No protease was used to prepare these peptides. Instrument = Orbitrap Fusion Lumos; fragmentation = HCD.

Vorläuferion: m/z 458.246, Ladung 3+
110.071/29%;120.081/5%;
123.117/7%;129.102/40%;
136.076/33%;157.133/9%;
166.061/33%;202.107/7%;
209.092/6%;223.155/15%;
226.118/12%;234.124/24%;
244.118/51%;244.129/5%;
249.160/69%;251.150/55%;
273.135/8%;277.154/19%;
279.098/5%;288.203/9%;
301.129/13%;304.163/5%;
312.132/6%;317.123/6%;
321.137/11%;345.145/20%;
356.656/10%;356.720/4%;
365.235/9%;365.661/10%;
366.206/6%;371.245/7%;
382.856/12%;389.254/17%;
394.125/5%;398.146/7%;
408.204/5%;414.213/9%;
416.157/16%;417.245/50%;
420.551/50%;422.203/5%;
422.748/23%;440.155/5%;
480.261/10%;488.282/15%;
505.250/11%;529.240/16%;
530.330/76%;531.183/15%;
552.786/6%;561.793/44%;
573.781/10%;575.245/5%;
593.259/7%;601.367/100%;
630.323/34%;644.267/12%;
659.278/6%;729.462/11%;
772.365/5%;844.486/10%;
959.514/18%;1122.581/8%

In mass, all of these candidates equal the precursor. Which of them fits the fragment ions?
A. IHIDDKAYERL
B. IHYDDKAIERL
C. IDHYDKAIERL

Answer: B
A count of matched b and y ions gives 7 for A, 19 for B and 13 for C.

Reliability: 0.99
Explained peaks: {"110.07": "Imm-H", "136.08": "Imm-Y", "223.16": "a2", "244.13": "internal DK", "251.15": "b2", "273.14": "internal HY-CO", "279.10": "internal YD", "288.20": "y2", "301.13": "internal HY", "356.72": "y6-NH3²⁺", "365.24": "y6²⁺", "394.13": "internal YDD", "414.21": "b3", "416.16": "internal HYD", "417.25": "y3", "420.55": "y10³⁺", "422.20": "b7²⁺", "422.75": "y7²⁺", "480.26": "y8²⁺", "529.24": "b4", "530.33": "y4", "531.18": "internal HYDD", "552.79": "y9-H2O²⁺", "561.79": "y9²⁺", "601.37": "y5", "630.32": "y10²⁺", "644.27": "b5", "729.46": "y6", "772.37": "b6", "844.49": "y7", "959.51": "y8", "1122.58": "y9"}